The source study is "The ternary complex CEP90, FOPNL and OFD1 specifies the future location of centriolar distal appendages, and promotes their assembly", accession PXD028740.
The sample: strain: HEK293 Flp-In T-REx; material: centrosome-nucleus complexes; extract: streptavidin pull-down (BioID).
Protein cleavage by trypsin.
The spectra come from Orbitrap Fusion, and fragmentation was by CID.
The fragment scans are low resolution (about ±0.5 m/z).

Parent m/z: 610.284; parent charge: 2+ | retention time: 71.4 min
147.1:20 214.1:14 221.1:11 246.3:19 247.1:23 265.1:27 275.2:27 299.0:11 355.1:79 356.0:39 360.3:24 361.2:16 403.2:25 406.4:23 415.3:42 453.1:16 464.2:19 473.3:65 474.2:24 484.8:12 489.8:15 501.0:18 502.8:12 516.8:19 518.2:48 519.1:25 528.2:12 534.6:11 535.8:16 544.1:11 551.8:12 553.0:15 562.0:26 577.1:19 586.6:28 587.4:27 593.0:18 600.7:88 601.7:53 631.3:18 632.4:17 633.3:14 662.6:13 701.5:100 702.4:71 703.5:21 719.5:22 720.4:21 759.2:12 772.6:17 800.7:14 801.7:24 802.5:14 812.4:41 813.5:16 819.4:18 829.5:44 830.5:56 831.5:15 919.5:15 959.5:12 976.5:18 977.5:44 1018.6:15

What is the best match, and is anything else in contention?
EMEAGSPENKK
Chance of being right: 0.99
Close rivals: nothing close

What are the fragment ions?
147.1 y(1), 275.2 y(2), 518.2 b(5), 702.4 y(6), 703.5 y(6) iso1, 830.5 y(8), 831.5 y(8) iso1, 959.5 y(9)

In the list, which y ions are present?
y1, y2, y6, y8 and y9.

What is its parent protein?
Terminal uridylyltransferase 7 (TUT7, Q5VYS8), residues 167 to 177.